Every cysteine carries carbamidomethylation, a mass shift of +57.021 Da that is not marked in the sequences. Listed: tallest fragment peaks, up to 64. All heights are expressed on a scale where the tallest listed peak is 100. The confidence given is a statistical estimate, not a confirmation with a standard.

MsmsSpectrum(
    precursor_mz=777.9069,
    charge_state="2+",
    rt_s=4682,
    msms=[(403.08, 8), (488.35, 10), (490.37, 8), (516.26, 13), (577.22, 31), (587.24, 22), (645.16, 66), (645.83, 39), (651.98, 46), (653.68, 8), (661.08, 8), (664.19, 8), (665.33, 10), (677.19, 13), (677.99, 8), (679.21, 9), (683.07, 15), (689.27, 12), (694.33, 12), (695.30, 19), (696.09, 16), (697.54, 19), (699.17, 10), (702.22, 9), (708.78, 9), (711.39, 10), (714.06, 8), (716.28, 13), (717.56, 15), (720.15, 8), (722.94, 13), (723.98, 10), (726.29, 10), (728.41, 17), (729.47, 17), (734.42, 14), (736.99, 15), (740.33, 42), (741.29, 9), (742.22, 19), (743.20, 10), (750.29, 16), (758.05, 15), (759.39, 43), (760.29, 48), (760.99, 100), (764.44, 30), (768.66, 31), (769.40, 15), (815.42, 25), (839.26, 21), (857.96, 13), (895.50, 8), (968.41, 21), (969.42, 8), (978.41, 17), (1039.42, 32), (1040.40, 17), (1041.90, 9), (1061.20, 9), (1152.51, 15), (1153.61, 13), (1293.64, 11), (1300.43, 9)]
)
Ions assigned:
| m/z | ion |
|---|---|
| 577.22 | y5 |
| 740.33 | y6 |
| 839.26 | y7 |
| 968.41 | y8 |
| 1039.42 | y9 |
| 1152.51 | y10 |
| 403.08 | b4 |
| 516.26 | b5 |
| 587.24 | b6 |
| 716.28 | b7 |
| 815.42 | b8 |
| 978.41 | b9 |
| 1293.64 | b12 |
| 488.35 | a5 |
| 768.66 | precursor-18^2 |
| 741.29 | y6 M+1 |
| 969.42 | y8 M+1 |
| 1040.40 | y9 M+1 |
| 1153.61 | y10 M+1 |
Top candidate: LAAFLAEVYSEVDK 0.99
PTMs: none; Calculated monoisotopic mass: 1553.7977 Da; Share of listed intensity explained: 30%; Backbone bonds with an ion: 7 of 13; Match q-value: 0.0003; Neutral mass: 1553.799 Da; Order not shown by the fragments: L1-F4, S10-V12, D13-K14

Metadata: Enzyme: trypsin. Fragmentation by CID. Low-resolution MS/MS; allow 0.5 m/z on fragment masses.